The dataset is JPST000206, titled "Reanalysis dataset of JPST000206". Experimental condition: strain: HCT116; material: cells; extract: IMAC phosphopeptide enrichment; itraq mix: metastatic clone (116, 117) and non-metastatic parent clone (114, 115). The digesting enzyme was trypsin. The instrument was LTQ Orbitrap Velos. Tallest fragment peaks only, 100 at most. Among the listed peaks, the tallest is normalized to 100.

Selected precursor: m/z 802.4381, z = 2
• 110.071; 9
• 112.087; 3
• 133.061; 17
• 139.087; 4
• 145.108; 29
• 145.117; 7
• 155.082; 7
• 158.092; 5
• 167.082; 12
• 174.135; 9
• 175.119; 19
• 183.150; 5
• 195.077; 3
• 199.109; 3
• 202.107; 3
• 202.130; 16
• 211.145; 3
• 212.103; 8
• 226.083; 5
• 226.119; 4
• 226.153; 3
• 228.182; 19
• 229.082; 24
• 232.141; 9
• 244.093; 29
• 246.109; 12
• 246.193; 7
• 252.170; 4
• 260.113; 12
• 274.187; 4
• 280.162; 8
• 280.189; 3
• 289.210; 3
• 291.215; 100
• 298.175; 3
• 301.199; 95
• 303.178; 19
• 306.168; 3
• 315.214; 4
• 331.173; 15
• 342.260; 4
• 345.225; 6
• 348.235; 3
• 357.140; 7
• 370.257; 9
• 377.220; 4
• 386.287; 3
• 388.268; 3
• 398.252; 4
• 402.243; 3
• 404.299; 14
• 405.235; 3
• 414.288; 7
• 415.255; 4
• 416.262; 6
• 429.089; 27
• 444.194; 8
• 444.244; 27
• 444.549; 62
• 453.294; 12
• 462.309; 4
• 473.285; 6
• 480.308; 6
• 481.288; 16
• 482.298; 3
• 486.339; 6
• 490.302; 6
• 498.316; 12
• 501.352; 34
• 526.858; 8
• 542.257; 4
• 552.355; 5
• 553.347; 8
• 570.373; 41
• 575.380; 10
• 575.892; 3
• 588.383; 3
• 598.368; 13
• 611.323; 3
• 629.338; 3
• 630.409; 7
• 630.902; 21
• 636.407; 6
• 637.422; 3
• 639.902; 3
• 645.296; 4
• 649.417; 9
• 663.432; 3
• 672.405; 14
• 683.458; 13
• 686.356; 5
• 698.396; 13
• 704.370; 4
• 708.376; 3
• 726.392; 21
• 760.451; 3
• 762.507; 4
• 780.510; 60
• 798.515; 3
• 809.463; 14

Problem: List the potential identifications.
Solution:
1. [+42.0106]-ADQPK[+144.1021]PIS[+79.9663]PLK[+144.1021] (99%)

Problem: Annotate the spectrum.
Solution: y1 +K[+144.1021] (291.215); y2 +L (404.299); y3 +P (501.352); b2 +[+42.0106]-AD (229.082); b3 +Q (357.140); b5 +PK[+144.1021] (726.392); y1-17 (274.187); y2-18 (386.287); y4-98 (570.373); y5-98 (683.458); y6-98 (780.510); y7-98^2 (526.858); y8-98^2 (575.380); b5-18 (708.376); a5 (698.396); QPK[+144.1021] internal (498.316); cleaved tag (145.108); y8-98^2 M+1 (575.892)

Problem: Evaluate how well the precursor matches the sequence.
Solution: Computed m/z 802.4386, giving -0.6 ppm error.

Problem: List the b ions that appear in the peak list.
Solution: b2, b3 and b5.

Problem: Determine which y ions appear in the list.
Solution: y1, y2 and y3.